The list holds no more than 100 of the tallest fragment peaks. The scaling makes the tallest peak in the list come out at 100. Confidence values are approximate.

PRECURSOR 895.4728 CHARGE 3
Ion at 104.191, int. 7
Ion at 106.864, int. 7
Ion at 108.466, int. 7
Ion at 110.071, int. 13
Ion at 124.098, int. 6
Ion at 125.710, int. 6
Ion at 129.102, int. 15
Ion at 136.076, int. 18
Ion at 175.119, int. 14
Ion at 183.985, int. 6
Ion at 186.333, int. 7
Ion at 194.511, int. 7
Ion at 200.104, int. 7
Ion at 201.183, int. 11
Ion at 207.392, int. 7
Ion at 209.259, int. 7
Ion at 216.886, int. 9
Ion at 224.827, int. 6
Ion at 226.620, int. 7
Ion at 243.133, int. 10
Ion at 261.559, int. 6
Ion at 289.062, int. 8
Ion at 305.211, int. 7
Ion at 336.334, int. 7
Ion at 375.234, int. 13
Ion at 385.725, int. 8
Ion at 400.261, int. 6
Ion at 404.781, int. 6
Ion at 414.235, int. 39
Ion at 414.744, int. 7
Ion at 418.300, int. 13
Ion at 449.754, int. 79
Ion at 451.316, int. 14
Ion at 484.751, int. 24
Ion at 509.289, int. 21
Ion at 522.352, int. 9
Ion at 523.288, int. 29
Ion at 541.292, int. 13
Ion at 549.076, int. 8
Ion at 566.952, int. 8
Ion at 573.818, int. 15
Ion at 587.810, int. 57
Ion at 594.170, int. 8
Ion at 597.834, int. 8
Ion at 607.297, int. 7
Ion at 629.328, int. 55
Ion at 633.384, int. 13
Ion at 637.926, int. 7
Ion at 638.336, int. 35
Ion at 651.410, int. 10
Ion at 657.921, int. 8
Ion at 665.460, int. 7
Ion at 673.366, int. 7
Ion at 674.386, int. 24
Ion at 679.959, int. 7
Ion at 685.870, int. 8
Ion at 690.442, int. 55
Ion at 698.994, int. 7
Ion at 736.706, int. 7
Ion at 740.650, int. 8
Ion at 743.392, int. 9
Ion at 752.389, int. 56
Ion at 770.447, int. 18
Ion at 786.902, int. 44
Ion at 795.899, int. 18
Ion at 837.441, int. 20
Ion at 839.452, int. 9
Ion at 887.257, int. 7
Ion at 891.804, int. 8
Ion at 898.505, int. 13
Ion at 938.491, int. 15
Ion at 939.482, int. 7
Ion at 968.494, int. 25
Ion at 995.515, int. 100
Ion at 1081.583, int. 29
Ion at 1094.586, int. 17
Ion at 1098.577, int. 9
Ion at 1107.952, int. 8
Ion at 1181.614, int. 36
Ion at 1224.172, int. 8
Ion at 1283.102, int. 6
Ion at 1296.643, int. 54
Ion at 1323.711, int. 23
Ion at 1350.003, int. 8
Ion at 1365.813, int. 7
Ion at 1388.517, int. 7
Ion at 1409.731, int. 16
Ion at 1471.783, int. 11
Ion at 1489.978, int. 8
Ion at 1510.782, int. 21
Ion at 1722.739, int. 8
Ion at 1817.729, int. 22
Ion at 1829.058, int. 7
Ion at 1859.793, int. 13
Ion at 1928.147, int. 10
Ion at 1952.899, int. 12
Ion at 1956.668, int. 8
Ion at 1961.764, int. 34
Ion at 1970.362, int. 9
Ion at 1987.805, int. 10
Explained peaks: imm. H (110.071); imm. Y (136.076); y1 (175.119); cleaved tag (305.211); y3 (375.234); b4++ (385.725); b5++ (414.235); b5++ 13C (414.744); b1 (418.300); b6++ (449.754); b7++ (523.288); b8++ (587.810); b9-H2O++ (629.328); b3 (633.384); b9++ (638.336); y6 (674.386); b10-H2O++ (685.870); b11-H2O++ (743.392); b11++ (752.389); b4 (770.447); b12-H2O++ (786.902); b12++ (795.899); y7 (837.441); b6 (898.505); y8 (938.491); y8 13C (939.482); y9 (995.515); y10 (1094.586); y11 (1181.614); y12 (1296.643); y13 (1409.731); y14 (1510.782)
Best match: [iTRAQ8plex]-ITNHGAFETLDSVGTYAIDSIR
Estimated probability: 99%
Theoretical neutral mass: 2683.3760 Da
Precursor error: +7.7 ppm
Bond coverage: 17 of 21
Measured neutral mass: 2683.397 Da
Stretches of unproven order: T2-N3, A17-D19, S20-I21

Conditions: Sample organism: Phaeodactylum tricornutum. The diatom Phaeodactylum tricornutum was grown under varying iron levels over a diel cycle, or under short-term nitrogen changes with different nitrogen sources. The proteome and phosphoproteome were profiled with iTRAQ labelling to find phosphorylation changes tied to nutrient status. Sample details: material: cells; fraction: fraction 2. The instrument in this experiment was LTQ Orbitrap Velos.